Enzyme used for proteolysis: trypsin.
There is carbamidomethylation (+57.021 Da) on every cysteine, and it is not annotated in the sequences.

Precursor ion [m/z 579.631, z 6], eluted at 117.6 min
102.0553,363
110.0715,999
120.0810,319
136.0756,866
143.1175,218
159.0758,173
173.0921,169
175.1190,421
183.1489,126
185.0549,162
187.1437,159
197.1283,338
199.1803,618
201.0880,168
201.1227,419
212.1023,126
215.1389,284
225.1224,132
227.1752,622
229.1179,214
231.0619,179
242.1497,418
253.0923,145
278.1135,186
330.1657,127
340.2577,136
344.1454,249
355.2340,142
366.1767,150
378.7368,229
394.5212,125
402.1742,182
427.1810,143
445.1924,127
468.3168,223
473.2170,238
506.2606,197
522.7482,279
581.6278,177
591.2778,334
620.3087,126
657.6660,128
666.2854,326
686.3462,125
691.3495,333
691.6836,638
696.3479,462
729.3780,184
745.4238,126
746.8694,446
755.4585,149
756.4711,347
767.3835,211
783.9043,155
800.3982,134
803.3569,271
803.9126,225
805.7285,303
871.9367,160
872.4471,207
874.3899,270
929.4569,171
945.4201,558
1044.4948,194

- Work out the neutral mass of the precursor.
  3471.742 Da = 6 × (m/z − 1.00728).

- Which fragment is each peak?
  {"Imm-E": 102.0553, "Imm-H": 110.0715, "Imm-Y": 136.0756, "internal AE-CO": 173.0921, "y1": 175.1190, "internal IT-CO": 187.1437, "internal IT-H2O": 197.1283, "a2": 199.1803, "internal AE": 201.0880, "internal ID-CO": 201.1227, "internal IT": 215.1389, "y3++": 225.1224, "b2": 227.1752, "internal ID": 229.1179, "internal DD": 231.0619, "internal LQ": 242.1497, "internal DH": 253.0923, "internal YN": 278.1135, "internal DIT": 330.1657, "b3": 340.2577, "internal IDD": 344.1454, "internal LLQ": 355.2340, "internal LDH": 366.1767, "y10+++": 394.5212, "y6++": 402.1742, "internal DDIT": 445.1924, "b4": 468.3168, "y8++": 473.2170, "y4": 506.2606, "y9++": 522.7482, "y15+++": 581.6278, "y10++": 591.2778, "y17+++": 657.6660, "y5": 666.2854, "y18+++": 691.3495, "y18+++ iso1": 691.6836, "y12++": 696.3479, "b6": 745.4238, "y13++": 746.8694, "y20+++": 767.3835, "y6": 803.3569, "y21+++": 805.7285, "y15++": 871.9367, "y7": 874.3899, "y16++": 929.4569, "y8": 945.4201, "y9": 1044.4948}

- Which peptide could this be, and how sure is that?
  LLLQYNAEIDDITLDHLTPLHVAAHCGHHR [high]

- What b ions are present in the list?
  b2, b3, b4 and b6.

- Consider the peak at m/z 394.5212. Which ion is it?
  That peak, m/z 394.5212, is y10+++: the last 10 residues (HVAAHCGHHR), charge 3+.

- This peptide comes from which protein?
  Ankyrin-1 (Ank1, Q02357), residues 319 to 348.